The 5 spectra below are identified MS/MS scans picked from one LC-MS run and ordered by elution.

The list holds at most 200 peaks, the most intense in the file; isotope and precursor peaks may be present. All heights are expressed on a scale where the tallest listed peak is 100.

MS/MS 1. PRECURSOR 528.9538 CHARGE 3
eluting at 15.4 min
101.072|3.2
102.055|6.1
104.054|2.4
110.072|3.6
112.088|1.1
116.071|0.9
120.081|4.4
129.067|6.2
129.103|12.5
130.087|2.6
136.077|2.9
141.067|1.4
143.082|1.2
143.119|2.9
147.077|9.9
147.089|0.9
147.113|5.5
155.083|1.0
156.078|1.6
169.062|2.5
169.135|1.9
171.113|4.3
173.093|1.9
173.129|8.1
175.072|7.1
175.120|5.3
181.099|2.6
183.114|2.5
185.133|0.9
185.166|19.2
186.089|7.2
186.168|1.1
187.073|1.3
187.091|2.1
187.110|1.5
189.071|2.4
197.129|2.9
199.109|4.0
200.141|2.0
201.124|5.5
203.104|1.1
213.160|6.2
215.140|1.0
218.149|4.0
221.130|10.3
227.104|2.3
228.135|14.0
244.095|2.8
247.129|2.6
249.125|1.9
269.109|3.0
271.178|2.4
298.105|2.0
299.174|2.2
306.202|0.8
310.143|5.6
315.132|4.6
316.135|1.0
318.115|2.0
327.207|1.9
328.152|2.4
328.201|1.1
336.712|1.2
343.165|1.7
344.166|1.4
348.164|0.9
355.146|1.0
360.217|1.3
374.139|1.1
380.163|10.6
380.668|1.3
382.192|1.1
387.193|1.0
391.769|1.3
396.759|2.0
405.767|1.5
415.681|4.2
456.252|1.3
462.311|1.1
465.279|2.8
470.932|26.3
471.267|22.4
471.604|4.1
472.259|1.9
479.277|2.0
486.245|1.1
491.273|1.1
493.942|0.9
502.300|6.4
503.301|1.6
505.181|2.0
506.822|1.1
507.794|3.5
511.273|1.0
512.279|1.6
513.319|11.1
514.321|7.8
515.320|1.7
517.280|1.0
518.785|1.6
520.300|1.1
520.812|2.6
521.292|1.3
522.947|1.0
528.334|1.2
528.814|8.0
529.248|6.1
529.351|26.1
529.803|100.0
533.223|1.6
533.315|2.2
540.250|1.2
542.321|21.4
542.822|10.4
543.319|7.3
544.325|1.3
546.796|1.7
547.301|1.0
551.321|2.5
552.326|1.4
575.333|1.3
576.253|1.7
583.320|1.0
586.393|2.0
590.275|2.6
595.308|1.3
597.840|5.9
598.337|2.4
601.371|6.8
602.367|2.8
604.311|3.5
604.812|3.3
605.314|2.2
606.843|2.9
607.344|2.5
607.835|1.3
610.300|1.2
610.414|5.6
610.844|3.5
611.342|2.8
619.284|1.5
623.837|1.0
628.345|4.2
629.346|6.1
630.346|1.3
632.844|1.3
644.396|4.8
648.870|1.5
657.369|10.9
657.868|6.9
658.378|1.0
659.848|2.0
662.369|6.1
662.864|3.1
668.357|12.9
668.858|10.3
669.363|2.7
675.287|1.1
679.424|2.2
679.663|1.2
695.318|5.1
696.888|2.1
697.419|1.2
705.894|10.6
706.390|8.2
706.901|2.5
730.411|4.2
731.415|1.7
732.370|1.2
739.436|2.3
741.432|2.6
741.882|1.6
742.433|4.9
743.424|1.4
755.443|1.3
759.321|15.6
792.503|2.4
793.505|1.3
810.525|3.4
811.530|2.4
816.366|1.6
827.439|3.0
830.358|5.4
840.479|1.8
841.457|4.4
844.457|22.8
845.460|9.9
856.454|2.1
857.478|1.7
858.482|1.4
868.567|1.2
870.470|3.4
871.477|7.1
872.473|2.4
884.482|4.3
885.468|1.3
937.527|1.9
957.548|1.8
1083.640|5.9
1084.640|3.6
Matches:
* SSPTEPGHLKFSVAK (0.99)
Specificity: one end was not made by the enzyme
Annotated peaks: Imm-E at 102.055, Imm-H at 110.072, Imm-F at 120.081, y(1)-H2O+ at 129.103, y(1)-NH3+ at 130.087, a(2)+ at 147.077, y(1)+ at 147.113, b(2)+ at 175.072, y(2)-H2O+ at 200.141, y(2)-NH3+ at 201.124, y(2)+ at 218.149, internal PTE-H2O at 310.143, internal PTE at 328.152, y(7)++ at 396.759, y(8)++ at 465.279, y(13)+++ at 470.932, y(13)+++ iso1 at 471.267, y(13)+++ iso2 at 471.604, prec-H2O+++ at 522.947, y(5)-H2O+ at 533.315, y(10)++ at 542.321, y(10)++ iso1 at 542.822, y(10)++ iso2 at 543.319, y(5)+ at 551.321, y(5)+ iso1 at 552.326, y(11)-H2O++ at 597.840, y(11)-H2O++ iso1 at 598.337, y(11)++ at 606.843, y(11)++ iso1 at 607.344, internal PTEPGH at 619.284, y(12)++ at 657.369, y(12)++ iso1 at 657.868, y(6)+ at 679.424, y(13)-H2O++ at 696.888, y(13)++ at 705.894, y(13)++ iso1 at 706.390, y(7)+ at 792.503, y(7)+ iso1 at 793.505, y(10)+ at 1083.640, y(10)+ iso1 at 1084.640

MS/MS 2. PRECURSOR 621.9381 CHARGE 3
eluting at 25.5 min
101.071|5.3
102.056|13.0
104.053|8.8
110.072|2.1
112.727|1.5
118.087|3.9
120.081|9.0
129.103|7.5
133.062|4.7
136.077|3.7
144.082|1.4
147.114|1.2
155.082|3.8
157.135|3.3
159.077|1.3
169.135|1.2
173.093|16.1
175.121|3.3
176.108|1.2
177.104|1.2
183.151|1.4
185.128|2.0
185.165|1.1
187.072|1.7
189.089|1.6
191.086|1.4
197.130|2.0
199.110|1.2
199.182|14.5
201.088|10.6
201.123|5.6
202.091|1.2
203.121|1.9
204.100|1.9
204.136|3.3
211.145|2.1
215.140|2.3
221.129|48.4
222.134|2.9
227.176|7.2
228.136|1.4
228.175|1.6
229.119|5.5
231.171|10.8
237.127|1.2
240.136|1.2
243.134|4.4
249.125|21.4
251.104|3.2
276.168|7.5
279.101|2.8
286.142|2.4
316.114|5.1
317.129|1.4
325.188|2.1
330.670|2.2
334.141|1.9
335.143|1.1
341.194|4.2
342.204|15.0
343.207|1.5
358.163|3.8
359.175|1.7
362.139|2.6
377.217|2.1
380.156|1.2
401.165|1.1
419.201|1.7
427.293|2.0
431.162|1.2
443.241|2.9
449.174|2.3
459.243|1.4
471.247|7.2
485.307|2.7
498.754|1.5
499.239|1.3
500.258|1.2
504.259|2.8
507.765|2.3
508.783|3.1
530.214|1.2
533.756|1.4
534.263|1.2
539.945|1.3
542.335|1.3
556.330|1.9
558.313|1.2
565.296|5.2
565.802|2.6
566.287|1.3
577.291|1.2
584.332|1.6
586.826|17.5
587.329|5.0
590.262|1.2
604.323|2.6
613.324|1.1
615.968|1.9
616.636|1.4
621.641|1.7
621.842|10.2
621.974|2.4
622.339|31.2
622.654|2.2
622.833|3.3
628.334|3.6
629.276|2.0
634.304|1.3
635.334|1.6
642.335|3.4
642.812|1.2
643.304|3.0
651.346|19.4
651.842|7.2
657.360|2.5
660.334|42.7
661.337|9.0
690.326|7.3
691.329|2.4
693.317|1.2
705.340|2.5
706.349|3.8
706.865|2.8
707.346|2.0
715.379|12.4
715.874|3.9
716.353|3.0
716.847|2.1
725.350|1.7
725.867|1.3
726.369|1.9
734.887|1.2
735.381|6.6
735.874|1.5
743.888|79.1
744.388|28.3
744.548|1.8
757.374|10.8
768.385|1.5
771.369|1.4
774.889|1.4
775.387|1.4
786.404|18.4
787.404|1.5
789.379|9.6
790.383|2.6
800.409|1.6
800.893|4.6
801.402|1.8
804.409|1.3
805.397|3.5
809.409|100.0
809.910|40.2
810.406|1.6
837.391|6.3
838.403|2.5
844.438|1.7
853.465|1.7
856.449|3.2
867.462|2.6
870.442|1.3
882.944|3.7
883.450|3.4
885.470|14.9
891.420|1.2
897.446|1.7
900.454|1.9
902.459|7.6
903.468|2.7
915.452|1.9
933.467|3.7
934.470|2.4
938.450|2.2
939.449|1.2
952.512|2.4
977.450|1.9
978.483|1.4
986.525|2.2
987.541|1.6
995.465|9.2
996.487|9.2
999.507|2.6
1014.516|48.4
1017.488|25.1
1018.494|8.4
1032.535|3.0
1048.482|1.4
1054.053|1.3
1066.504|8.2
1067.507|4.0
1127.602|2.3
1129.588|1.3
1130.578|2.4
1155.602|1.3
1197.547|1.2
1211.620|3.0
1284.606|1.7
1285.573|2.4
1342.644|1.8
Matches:
* AEDYTSMAGTFGEYHGK (0.90)
Specificity: one end was not made by the enzyme
Annotated peaks: Imm-E at 102.056, Imm-M at 104.053, Imm-H at 110.072, Imm-F at 120.081, y(1)-H2O+ at 129.103, Imm-Y at 136.077, y(1)+ at 147.114, a(2)+ at 173.093, b(2)+ at 201.088, b(2)+ iso1 at 202.091, y(2)+ at 204.136, b(3)+ at 316.114, y(3)+ at 341.194, y(7)++ at 419.201, y(4)+ at 504.259, y(10)++ at 533.756, y(11)-H2O++ at 590.262, y(6)+ at 690.326, y(6)+ iso1 at 691.329, y(13)++ at 693.317, y(7)+ at 837.391, y(8)+ at 938.450, y(8)+ iso1 at 939.449, y(9)-H2O+ at 977.450, y(9)+ at 995.465, y(10)-H2O+ at 1048.482, y(10)+ at 1066.504, y(10)+ iso1 at 1067.507, y(11)+ at 1197.547

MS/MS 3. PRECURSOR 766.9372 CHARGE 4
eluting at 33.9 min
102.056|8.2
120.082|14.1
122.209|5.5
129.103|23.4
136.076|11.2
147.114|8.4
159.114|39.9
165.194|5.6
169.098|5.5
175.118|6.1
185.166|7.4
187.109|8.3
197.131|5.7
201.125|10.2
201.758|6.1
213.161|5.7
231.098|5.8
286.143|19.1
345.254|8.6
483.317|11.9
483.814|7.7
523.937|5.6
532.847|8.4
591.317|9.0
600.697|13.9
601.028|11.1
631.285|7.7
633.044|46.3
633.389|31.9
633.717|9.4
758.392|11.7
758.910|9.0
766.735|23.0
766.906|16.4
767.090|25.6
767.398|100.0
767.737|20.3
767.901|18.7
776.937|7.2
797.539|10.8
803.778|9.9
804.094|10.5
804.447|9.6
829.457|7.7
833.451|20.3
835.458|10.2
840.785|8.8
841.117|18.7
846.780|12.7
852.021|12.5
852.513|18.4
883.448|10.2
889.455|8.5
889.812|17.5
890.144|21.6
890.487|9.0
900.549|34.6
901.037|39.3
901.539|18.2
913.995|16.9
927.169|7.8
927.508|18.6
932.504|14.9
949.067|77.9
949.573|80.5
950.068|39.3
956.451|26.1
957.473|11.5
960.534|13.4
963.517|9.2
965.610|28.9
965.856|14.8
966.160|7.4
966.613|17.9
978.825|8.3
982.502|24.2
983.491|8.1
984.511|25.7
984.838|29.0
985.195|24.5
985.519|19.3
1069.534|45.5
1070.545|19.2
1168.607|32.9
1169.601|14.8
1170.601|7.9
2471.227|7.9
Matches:
* SVGYSHPVEIVPPPGLEIEVPAPNKIVVK (0.90)
Specificity: one end was not made by the enzyme
Annotated peaks: Imm-E at 102.056, y(1)-H2O+ at 129.103, Imm-Y at 136.076, y(1)+ at 147.114, a(2)+ at 159.114, b(2)-H2O+ at 169.098, internal IV-CO at 185.166, b(2)+ at 187.109, internal PV at 197.131, internal IV at 213.161, y(3)+ at 345.254, y(9)++ at 483.317, y(9)++ iso1 at 483.814, y(10)++ at 532.847, internal PPPGLE at 591.317, y(17)+++ at 600.697, y(17)+++ iso1 at 601.028, b(6)+ at 631.285, y(18)+++ at 633.044, b(15)++ at 758.910, y(7)+ at 797.539, y(16)++ at 852.021, y(17)++ at 900.549, b(18)-H2O++ at 927.508, y(18)++ at 949.067, y(18)++ iso1 at 949.573, y(18)++ iso2 at 950.068, b(9)+ at 956.451, y(9)+ at 965.610, y(9)+ iso1 at 966.613, b(10)+ at 1069.534, b(10)+ iso1 at 1070.545, b(11)+ at 1168.607, b(11)+ iso1 at 1169.601, b(11)+ iso2 at 1170.601

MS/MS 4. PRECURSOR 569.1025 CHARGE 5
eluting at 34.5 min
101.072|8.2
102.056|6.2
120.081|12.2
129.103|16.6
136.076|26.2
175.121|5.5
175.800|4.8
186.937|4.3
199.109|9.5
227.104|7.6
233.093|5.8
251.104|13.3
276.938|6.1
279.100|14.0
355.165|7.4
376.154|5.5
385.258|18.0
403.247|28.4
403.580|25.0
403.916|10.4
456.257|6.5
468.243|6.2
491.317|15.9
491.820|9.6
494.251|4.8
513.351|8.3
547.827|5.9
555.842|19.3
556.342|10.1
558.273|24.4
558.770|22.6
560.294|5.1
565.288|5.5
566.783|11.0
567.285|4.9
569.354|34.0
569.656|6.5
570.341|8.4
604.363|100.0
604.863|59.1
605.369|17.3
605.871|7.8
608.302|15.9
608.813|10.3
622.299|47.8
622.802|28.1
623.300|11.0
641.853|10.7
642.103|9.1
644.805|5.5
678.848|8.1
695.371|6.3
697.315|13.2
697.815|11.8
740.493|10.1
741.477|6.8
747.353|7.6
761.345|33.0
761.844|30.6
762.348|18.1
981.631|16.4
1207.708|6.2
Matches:
* YDPYDAHRIFDQIPEGALNIKPIR (0.90)
Specificity: one end was not made by the enzyme
Annotated peaks: Imm-Q at 101.072, Imm-E at 102.056, Imm-F at 120.081, Imm-Y at 136.076, y(1)+ at 175.121, internal PE-CO at 199.109, internal PE at 227.104, a(2)+ at 251.104, b(2)+ at 279.100, internal PEGA at 355.165, b(3)+ at 376.154, y(3)+ at 385.258, y(11)+++ at 403.247, y(11)+++ iso1 at 403.580, y(11)+++ iso2 at 403.916, y(9)++ at 491.317, y(9)++ iso1 at 491.820, y(4)+ at 513.351, y(10)++ at 555.842, y(10)++ iso1 at 556.342, y(11)++ at 604.363, y(11)++ iso1 at 604.863, y(11)++ iso2 at 605.369, y(11)++ iso3 at 605.871, b(11)++ at 697.315, b(11)++ iso1 at 697.815, y(6)+ at 740.493, b(12)++ at 761.345, b(12)++ iso1 at 761.844, b(12)++ iso2 at 762.348, y(9)+ at 981.631, y(11)+ at 1207.708

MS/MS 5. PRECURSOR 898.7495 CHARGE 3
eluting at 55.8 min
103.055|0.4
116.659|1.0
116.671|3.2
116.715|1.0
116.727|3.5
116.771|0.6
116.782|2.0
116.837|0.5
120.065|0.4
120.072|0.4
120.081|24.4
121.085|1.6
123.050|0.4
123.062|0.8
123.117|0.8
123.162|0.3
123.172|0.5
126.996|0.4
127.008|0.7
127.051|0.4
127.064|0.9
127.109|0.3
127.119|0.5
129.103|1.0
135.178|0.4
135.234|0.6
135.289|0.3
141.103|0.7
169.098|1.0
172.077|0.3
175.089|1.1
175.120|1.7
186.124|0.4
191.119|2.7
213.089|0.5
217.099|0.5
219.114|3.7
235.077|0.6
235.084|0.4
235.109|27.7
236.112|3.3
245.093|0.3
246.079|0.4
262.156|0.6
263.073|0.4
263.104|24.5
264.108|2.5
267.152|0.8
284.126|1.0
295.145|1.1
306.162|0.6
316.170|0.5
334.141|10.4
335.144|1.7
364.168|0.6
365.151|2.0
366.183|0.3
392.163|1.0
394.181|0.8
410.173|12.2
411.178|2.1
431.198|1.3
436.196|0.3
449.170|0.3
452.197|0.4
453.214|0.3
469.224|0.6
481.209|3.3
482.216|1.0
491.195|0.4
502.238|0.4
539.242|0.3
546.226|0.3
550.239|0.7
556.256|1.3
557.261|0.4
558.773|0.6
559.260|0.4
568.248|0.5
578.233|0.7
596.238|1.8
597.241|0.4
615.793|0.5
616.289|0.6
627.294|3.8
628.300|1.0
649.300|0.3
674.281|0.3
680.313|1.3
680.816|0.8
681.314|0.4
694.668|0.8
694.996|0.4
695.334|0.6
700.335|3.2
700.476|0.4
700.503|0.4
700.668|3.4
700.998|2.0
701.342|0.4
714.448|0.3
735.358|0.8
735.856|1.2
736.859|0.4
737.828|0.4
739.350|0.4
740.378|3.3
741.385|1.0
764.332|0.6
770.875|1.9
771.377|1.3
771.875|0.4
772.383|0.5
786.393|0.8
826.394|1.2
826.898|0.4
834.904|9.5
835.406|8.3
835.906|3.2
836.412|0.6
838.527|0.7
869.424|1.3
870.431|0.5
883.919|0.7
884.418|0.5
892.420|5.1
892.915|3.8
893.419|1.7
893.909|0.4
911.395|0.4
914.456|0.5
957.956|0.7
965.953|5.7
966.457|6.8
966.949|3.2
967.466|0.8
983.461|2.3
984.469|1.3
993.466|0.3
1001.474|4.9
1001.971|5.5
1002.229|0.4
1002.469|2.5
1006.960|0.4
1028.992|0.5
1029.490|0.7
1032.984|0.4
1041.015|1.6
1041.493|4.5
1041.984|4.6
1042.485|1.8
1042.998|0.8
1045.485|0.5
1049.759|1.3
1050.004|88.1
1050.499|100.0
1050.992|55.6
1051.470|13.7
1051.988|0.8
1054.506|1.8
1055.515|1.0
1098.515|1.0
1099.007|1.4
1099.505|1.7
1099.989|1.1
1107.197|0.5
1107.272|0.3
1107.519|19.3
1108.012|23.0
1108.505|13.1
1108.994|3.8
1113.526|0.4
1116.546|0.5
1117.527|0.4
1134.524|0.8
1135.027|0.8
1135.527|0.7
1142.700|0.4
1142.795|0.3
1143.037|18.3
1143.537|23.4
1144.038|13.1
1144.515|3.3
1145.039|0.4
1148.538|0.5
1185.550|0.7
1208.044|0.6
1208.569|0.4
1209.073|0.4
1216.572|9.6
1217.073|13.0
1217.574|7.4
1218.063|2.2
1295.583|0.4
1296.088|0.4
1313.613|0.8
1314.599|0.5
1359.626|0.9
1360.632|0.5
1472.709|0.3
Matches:
* DFFADPAFDQARQMANEIASYMR (0.99)
Specificity: one end was not made by the enzyme
Annotated peaks: Imm-F at 120.081, Imm-F iso1 at 121.085, internal PA-CO at 141.103, internal PA at 169.098, y(1)+ at 175.120, internal FA-CO at 191.119, internal DP at 213.089, internal FA at 219.114, a(2)+ at 235.109, a(2)+ iso1 at 236.112, b(2)-H2O+ at 245.093, b(2)+ at 263.104, b(2)+ iso1 at 264.108, internal FF-CO at 267.152, internal ADP at 284.126, internal FF at 295.145, y(2)+ at 306.162, internal PAF at 316.170, internal FAD at 334.141, internal FAD iso1 at 335.144, internal FFA at 366.183, b(3)-H2O+ at 392.163, b(3)+ at 410.173, b(3)+ iso1 at 411.178, internal FADP at 431.198, y(3)-NH3+ at 452.197, a(4)+ at 453.214, y(3)+ at 469.224, b(4)+ at 481.209, b(4)+ iso1 at 482.216, y(4)+ at 556.256, y(4)+ iso1 at 557.261, b(5)-H2O+ at 578.233, b(5)+ at 596.238, b(5)+ iso1 at 597.241, y(5)+ at 627.294, y(5)+ iso1 at 628.300, y(12)++ at 735.358, y(12)++ iso1 at 735.856, y(6)+ at 740.378, y(6)+ iso1 at 741.385, b(7)+ at 764.332, y(13)++ at 770.875, y(13)++ iso1 at 771.377, y(13)++ iso2 at 771.875, y(13)++ iso3 at 772.383, y(14)-NH3++ at 826.394, y(14)-NH3++ iso1 at 826.898, y(14)++ at 834.904, y(14)++ iso1 at 835.406, y(14)++ iso2 at 835.906, y(14)++ iso3 at 836.412, y(7)+ at 869.424, y(7)+ iso1 at 870.431, y(15)++ at 892.420, y(15)++ iso1 at 892.915, y(15)++ iso2 at 893.419, b(8)+ at 911.395, y(16)++ at 965.953, y(16)++ iso1 at 966.457, y(8)+ at 983.461, y(8)+ iso1 at 984.469, y(17)++ at 1001.474, y(17)++ iso1 at 1001.971, y(17)++ iso2 at 1002.469, y(18)-NH3++ at 1041.493, y(18)++ at 1050.004, y(18)++ iso1 at 1050.499, y(18)++ iso2 at 1050.992, y(9)+ at 1054.506, y(9)+ iso1 at 1055.515, y(19)-H2O++ at 1098.515, y(19)-H2O++ iso1 at 1099.007, y(19)-H2O++ iso2 at 1099.505, y(19)++ at 1107.519, y(19)++ iso1 at 1108.012, y(19)++ iso2 at 1108.505, y(20)-NH3++ at 1134.524, y(20)-NH3++ iso1 at 1135.027, y(20)-NH3++ iso2 at 1135.527, y(20)++ at 1143.037, y(20)++ iso1 at 1143.537, y(20)++ iso2 at 1144.038, y(10)+ at 1185.550, y(21)-NH3++ at 1208.044, y(21)++ at 1216.572, y(21)++ iso1 at 1217.073, y(21)++ iso2 at 1217.574, y(11)-H2O+ at 1295.583, y(11)+ at 1313.613

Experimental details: Sample organism: Desulfofundulus sp. TPOSR. Sample conditions: strain: TPOSR (DSM 110707); genome: GCF_011393055.1; material: cells; treatment: methanol (20 mM) as electron donor; time: mid-exponential phase. Proteins were proteolysed with trypsin. Data were collected with HCD fragmentation on Orbitrap Exploris 480.